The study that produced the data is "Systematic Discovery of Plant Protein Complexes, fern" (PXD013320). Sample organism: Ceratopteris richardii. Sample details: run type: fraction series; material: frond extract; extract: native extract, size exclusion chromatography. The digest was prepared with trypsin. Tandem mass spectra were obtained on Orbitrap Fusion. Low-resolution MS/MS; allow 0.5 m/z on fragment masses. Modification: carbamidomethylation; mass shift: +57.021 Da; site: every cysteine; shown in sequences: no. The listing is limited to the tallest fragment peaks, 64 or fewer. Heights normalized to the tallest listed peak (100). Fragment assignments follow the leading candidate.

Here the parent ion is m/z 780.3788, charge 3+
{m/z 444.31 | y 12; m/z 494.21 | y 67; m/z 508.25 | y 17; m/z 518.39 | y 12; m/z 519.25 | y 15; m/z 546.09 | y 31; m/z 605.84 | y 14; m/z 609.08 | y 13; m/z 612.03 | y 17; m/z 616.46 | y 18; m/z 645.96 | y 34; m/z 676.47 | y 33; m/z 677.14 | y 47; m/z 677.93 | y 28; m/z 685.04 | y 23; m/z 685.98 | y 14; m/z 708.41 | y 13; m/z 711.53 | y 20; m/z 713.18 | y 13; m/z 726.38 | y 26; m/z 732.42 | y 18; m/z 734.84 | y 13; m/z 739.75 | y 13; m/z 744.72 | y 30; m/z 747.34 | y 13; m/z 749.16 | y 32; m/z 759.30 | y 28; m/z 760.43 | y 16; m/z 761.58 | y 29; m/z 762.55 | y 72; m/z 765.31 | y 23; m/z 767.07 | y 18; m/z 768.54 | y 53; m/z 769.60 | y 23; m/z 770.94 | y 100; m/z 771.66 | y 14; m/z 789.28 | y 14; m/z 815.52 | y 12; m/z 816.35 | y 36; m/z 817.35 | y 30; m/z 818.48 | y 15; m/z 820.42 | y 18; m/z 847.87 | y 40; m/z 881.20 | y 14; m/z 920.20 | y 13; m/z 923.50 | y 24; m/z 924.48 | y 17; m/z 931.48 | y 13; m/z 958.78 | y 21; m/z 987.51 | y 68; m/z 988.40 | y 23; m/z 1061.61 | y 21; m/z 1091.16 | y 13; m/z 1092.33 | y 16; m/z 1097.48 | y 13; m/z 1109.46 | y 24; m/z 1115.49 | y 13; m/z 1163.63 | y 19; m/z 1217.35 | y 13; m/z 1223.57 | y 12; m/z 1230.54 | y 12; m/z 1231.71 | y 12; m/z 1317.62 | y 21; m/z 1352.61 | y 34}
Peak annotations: 494.21 y8^2, 518.39 y4, 677.14 b12^2, 759.30 y6, 760.43 y6 isotope, 765.31 y13^2, 847.87 b15^2, 923.50 b8, 924.48 b8 isotope, 987.51 y8, 988.40 y8 isotope, 1109.46 b10, 1223.57 b11, 1230.54 y10, 1352.61 b12
Ranked matches: {"TPEPQEQLSVNEPMIQDQQK": "fairly confident"}
Modifications: none
Formula: C98H159N27O37S
Precursor error: +1.5 ppm
Matched intensity: 29%
Cleavages seen: 8 of 19
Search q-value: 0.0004
From protein: Uncharacterized protein (KP509_34G055000, A0A8T2QK62)
Protein's organism: Ceratopteris richardii
Observed mass: 2338.115 Da
Order not fixed by the main ion series: T1-Q7, S9-V10, P13-M14, D17-K20